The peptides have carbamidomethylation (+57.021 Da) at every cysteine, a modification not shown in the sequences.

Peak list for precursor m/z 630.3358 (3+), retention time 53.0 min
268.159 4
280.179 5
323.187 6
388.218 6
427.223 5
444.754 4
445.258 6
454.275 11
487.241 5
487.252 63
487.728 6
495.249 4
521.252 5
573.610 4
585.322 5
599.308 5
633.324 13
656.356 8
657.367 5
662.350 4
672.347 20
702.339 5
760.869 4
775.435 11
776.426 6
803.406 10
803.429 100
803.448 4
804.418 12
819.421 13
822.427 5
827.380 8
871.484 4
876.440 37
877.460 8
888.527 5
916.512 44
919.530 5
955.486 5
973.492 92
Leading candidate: IGIKEDFIPGFSMLGHK
How sure: 0.99
Could also be: none found
Mods: none
Precursor mass error: -3.2 ppm
Cleavages seen: 9 of 16
From protein: Thiamine pyrophosphate enzyme TPP-binding domain-containing protein (NEF87_002873, A0ABY6HSV5)
Species: Candidatus Lokiarchaeum
Ions assigned: 454.275 is y4, 487.252 is y9(2+), 585.322 is y5, 656.356 is b6, 672.347 is y6, 775.435 is a7, 803.406 is y14(2+), 803.429 is b7, 819.421 is y7, 876.440 is y8, 916.512 is b8, 955.486 is y9-H2O, 973.492 is y9

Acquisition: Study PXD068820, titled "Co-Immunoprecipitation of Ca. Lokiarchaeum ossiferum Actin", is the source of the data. Organism of origin: Candidatus Lokiarchaeum ossiferum. Conditions of this sample: material: formaldehyde-crosslinked cell lysate; treatment: anti-Lokiactin antibody pull-down; extract: immunoprecipitation, on-bead digest. Proteins were digested with trypsin. Note that the instrument was timsTOF HT.